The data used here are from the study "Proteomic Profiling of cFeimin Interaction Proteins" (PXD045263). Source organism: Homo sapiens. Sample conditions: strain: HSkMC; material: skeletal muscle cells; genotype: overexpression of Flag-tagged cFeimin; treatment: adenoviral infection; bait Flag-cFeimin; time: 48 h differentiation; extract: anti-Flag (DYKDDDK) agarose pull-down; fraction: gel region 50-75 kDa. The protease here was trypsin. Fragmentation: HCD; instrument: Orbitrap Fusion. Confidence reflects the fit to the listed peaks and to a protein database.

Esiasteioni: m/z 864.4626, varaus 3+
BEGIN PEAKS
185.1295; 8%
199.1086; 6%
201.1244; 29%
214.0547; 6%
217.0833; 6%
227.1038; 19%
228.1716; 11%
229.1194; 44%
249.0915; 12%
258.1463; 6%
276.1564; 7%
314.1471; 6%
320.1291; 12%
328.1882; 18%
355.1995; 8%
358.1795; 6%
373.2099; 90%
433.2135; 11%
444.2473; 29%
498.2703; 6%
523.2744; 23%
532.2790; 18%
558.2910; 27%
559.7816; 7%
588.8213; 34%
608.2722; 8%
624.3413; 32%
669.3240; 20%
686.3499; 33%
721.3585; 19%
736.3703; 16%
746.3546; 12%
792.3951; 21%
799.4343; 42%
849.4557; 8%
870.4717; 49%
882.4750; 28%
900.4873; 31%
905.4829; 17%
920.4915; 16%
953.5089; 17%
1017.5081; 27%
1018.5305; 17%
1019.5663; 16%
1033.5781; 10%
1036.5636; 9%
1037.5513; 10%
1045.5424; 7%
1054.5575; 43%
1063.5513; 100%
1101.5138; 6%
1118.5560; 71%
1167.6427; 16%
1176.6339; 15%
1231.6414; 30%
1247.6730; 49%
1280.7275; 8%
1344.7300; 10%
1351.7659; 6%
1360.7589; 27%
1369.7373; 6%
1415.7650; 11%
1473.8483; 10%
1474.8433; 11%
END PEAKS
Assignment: DLVKPPYSYIALITM(ox)AIQNAPEK 99%
Mods: oxidation on M15
Chemical formula: C119H191N27O35S
Error: -2.2 ppm
Bonds covered: 16 of 22
Taxon: Homo sapiens
Interpreted peaks:
mz,ion
1063.5513,b9
373.2099,y3
1118.5560,y10
870.4717,y8
1247.6730,b11
229.1194,b2
1054.5575,y10-CH4SO
799.4343,y7
588.8213,b10 2+
686.3499,y6
624.3413,b11 2+
900.4873,b8
1231.6414,y11
201.1244,a2
444.2473,y4
882.4750,b8-H2O
558.2910,y5
1017.5081,y9
1360.7589,b12
523.2744,b9-H2O 2+
669.3240,y6-NH3
721.3585,internal PPYSYI
227.1038,internal PE
532.2790,b9 2+
328.1882,b3
953.5089,y9-CH4SO
1167.6427,y11-CH4SO
1176.6339,b10
320.1291,internal TM(ox)A
249.0915,internal TM(ox)
1415.7650,y13
1474.8433,b13 M+1
228.1716,internal VK
433.2135,internal ITM(ox)A
1473.8483,b13
1344.7300,y12
185.1295,internal IA
1280.7275,y12-CH4SO
355.1995,y3-H2O
608.2722,internal PPYSY
276.1564,y2
1045.5424,b9-H2O
559.7816,y10 2+
199.1086,internal PE-CO
358.1795,internal PPY
258.1463,y2-H2O
314.1471,internal QNA
1351.7659,y13-CH4SO